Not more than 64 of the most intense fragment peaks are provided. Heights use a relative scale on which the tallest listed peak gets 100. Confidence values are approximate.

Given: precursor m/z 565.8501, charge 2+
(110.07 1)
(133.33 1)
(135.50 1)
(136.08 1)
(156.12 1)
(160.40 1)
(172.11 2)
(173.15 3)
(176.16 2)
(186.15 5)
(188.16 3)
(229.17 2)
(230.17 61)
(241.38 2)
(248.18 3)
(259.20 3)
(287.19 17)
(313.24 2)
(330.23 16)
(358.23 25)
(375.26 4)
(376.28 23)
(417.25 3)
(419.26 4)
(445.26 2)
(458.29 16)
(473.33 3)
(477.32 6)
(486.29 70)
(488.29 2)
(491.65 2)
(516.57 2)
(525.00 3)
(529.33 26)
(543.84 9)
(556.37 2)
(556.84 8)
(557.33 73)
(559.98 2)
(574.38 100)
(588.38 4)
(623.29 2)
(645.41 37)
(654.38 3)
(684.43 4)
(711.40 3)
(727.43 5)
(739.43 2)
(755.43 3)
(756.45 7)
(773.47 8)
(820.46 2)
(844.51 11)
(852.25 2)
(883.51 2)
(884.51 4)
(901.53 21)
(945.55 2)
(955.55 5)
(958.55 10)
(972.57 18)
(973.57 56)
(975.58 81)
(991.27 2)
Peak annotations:
376.28,y1
477.32,y2
574.38,y3
645.41,y4
773.47,y5
844.51,y6
287.19,b1
358.23,b2
486.29,b3
557.33,b4
654.38,b5
755.43,b6
556.37,y3-H2O
756.45,y5-NH3
259.20,a1
330.23,a2
458.29,a3
529.33,a4
727.43,a6
556.84,precursor-H2O++
230.17,whole tag
Proposed sequence: (tmt)-GAQAPTK(tmt) [very strong, 99%]
PTMs: a TMT 6/10/11-plex tag on the N-terminus and a TMT 6/10/11-plex tag on K7
Formula: C44[13C]8H89N11[15N]2O14
Explained intensity: 65%
Cleavages seen: 6 of 6
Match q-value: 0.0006
Precursor neutral mass: 1129.686 Da
Order not fixed by the main ion series: none

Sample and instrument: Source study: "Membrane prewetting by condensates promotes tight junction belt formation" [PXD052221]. Species: Canis lupus familiaris. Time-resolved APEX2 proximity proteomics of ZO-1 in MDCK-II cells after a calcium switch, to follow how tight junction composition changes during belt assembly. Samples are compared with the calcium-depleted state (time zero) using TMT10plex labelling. The sample: strain: MDCK-II. Peptides were produced with trypsin as the protease. The spectra were recorded on Orbitrap Fusion Lumos.